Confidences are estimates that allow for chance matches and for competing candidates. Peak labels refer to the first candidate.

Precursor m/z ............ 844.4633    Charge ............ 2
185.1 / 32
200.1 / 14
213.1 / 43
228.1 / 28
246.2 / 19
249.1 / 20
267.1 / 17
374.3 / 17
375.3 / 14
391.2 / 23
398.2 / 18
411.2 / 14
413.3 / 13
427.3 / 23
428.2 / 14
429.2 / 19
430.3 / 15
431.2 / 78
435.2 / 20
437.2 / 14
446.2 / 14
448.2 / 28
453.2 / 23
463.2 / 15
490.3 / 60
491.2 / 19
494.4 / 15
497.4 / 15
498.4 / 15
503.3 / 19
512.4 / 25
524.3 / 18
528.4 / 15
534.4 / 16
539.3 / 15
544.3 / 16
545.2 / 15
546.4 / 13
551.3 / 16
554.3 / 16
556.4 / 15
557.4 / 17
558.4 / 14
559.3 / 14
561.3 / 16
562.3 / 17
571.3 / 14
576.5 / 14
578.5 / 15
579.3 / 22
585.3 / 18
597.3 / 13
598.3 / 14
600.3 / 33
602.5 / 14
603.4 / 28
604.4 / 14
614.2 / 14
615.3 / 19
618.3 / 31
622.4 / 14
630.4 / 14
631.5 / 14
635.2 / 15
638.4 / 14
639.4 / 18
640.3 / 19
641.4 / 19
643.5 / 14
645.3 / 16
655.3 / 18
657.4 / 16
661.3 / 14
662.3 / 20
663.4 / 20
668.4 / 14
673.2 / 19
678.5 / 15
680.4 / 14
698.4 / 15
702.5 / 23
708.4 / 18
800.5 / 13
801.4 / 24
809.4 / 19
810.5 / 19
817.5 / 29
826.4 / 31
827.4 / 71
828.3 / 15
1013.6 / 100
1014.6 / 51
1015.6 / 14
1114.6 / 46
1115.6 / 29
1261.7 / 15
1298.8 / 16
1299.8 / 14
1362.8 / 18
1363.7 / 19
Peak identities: a2 = 185.1, b2 = 213.1, y2 = 246.2, y3 = 375.3, b4 = 427.3, y4 = 490.3, y4 iso1 = 491.2, b5-H2O = 556.4, y5-H2O = 585.3, y5 = 603.4, y5 iso1 = 604.4, b6-H2O = 657.4, y6 = 702.5, y7 = 817.5, y9 = 1013.6, y9 iso1 = 1014.6, y10 = 1114.6, y10 iso1 = 1115.6, y11 = 1261.7, y12 = 1362.8, y12 iso1 = 1363.7
Rank 1: VLLTM(ox)TPVDVIN(deam)EVK
Estimated probability: 98%
Molecular formula: C75H130N16O25S
Calculated mass: 1686.9114 Da
Explained intensity: 30%
Precursor neutral mass: 1686.912 Da

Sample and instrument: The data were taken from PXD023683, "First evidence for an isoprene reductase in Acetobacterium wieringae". Conditions of this sample: organism: enrichment culture (Acetobacterium wieringae and Comamonas sp.); material: cells; medium: H2/bicarbonate minimal medium; treatment: isoprene; time: 10 days. Peptides were produced with trypsin as the protease. Fragmentation by HCD; spectra measured on Orbitrap Fusion Lumos. Expect fragment mass errors of up to 0.5 m/z.